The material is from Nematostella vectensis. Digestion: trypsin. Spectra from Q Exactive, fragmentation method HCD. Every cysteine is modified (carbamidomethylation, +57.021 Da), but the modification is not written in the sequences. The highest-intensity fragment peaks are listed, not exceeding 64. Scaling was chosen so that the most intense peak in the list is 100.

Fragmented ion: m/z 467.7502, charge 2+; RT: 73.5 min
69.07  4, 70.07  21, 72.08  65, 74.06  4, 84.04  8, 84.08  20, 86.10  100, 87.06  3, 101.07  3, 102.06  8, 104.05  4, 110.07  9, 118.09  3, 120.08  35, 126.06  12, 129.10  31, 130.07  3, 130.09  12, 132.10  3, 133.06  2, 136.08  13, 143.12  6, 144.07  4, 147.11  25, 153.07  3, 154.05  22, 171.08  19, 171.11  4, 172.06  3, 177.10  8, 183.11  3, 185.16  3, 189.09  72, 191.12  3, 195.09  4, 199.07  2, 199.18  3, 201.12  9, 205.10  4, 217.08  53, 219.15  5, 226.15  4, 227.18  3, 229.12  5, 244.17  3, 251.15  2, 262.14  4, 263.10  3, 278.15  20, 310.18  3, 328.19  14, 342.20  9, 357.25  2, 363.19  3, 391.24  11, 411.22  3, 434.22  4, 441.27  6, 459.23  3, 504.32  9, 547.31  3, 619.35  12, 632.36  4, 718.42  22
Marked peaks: 147.11 y1 +K, 278.15 y2 +M, 391.24 y3 +L, 504.32 y4 +I, 619.35 y5 +D, 310.18 y5++, 718.42 y6 +V, 217.08 b2 +SE, 129.10 y1-H2O, 130.09 y1-NH3, 199.07 b2-H2O, 189.09 a2, 199.18 internal-IL-CO, 201.12 internal-EV-CO, 227.18 internal-IL, 229.12 internal-EV, 328.19 internal-VDI, 342.20 internal-DIL, 441.27 internal-VDIL, 72.08 immonium V, 84.04 immonium E-H2O, 84.08 immonium K-NH3, 86.10 immonium L/I, 102.06 immonium E, 104.05 immonium M
Match: SEVDILMK
Estimated confidence: 99%
Mods: none
Mass error: +1.8 ppm
Explained intensity: 68%
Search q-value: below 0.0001
Protein match: Actin-related protein 2/3 complex subunit 5 (NEMVEDRAFT_v1g182709, A7RWB9)
Protein positions: 100-107
Organism: Nematostella vectensis
Precursor neutral mass: 933.486 Da